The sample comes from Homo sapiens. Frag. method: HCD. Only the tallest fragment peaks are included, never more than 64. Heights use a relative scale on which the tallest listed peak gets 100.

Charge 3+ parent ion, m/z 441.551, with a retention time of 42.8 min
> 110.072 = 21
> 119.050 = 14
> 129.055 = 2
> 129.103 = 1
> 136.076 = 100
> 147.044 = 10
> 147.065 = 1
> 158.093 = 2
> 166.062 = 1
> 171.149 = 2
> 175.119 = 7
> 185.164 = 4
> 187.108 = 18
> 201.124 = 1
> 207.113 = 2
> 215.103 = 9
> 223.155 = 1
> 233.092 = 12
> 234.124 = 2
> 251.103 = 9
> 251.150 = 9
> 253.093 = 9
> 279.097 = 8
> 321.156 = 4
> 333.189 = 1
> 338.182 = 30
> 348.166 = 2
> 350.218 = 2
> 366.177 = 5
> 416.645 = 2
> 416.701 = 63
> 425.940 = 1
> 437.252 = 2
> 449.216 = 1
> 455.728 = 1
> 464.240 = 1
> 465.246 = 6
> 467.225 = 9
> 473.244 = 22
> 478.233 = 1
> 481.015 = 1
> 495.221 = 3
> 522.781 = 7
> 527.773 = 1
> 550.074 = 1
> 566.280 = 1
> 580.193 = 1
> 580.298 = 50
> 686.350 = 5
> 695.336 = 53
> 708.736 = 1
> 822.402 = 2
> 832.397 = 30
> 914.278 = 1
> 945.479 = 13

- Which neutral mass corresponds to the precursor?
  1321.631 Da, which is the difference m/z − 1.00728 multiplied by 3.

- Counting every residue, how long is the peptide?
  Residue count: 10.

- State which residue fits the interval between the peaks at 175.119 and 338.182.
  With a residue mass of 163.063, tyrosine (Y) matches the gap of 163.063.

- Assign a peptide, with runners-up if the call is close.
  YDVLHDIEYR
Match probability: 0.99

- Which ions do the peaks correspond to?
  immonium H (110.072) | immonium Y (136.076) | y(1)-NH3 (158.093) | y(1) (175.119) | DV-CO internal (187.108) | DV internal (215.103) | LH-CO internal (223.155) | a(2) (251.103) | LH internal (251.150) | HD internal (253.093) | b(2) (279.097) | y(2)-NH3 (321.156) | y(2) (338.182) | y(5) 2+ (348.166) | VLH internal (350.218) | LHD internal (366.177) | y(6) 2+ (416.701) | y(3)-H2O (449.216) | y(7)-H2O 2+ (464.240) | DVLH internal (465.246) | y(3) (467.225) | y(7) 2+ (473.244) | HDIE internal (495.221) | y(8) 2+ (522.781) | y(5) (695.336) | y(6) (832.397) | y(7) (945.479)

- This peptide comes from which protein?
  START domain-containing protein 10 (STARD10, Q9Y365), residues 83 to 92.

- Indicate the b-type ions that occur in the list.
  b2.